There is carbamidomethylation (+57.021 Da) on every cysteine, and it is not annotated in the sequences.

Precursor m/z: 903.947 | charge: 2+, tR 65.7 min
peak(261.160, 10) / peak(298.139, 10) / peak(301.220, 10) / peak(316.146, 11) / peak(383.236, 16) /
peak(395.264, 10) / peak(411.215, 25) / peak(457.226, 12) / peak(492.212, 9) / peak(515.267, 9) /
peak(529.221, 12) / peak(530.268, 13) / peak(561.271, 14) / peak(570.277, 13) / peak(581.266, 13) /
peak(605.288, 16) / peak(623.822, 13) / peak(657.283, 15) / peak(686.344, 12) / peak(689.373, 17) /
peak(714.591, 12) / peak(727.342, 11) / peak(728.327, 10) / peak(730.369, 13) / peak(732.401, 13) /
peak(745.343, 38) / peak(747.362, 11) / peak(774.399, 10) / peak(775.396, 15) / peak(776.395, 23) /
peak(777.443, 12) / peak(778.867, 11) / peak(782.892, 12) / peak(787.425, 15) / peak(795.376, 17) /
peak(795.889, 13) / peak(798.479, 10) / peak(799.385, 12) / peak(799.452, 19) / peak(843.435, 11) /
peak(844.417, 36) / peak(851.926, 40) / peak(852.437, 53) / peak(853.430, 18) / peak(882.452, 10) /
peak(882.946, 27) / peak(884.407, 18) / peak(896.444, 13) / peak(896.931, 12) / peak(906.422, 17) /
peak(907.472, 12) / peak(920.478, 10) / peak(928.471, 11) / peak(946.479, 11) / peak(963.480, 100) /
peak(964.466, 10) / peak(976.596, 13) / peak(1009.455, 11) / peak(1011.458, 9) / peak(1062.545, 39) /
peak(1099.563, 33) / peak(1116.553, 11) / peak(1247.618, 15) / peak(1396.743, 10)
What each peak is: 963.480 y8; 1062.545 y9; 745.343 b7; 844.417 b8; 411.215 b4-H2O; 884.407 b9-NH3; 657.283 b6-NH3; 1247.618 y11; 1116.553 y10-NH3; 316.146 b3; 298.139 b3-H2O
Candidate: IDSLMNAVGCLK(+43.01)SEVK
Chance of being right: 30%
Other candidates: IDSLMNAVGCLKSEVK(+43.01), 10%
Same sequence; the site is what is uncertain.
Measured neutral mass: 1805.879 Da

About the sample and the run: Sample conditions: organism: Macaca fascicularis; material: sperm. Cleaved with trypsin. The instrument was timsTOF Pro.